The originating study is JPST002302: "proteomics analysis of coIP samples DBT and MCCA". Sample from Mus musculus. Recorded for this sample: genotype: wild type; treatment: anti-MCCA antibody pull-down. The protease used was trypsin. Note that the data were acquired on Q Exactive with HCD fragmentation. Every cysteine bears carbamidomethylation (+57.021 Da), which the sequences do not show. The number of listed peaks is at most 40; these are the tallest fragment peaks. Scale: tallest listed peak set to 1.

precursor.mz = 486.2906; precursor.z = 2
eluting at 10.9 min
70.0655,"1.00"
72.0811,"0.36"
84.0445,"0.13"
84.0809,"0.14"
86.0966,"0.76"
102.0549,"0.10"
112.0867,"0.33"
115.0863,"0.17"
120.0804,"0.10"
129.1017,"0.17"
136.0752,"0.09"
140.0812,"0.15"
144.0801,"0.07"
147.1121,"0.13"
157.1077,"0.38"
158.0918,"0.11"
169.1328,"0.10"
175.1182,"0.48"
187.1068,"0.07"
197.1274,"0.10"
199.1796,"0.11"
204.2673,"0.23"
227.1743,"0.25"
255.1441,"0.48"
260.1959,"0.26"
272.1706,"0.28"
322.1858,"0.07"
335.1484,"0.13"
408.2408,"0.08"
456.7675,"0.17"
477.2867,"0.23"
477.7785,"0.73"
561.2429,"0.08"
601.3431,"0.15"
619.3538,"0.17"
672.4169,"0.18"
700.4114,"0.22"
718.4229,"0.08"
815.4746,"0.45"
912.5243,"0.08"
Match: RPVTFVPR
Conf.: secure
Backbone bonds with an ion: 6 of 7
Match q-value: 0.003
Cleavage: one end was not made by the enzyme
Order taken from the database: T4-F5
Marked peaks: 70.07 imm(P) | 72.08 imm(V) | 112.09 imm(R-NH3) | 120.08 imm(F) | 157.11 y(1)-H2O | 158.09 y(1)-NH3 | 169.13 int(PV-CO) | 175.12 y(1) | 197.13 int(PV) | 255.14 y(2)-NH3 | 272.17 y(2) | 408.24 y(7)++ | 477.29 p-H2O++ | 477.78 p-NH3++ | 601.34 b(5) | 619.35 y(5) | 672.42 a(6) | 700.41 b(6) | 718.42 y(6) | 815.47 y(7)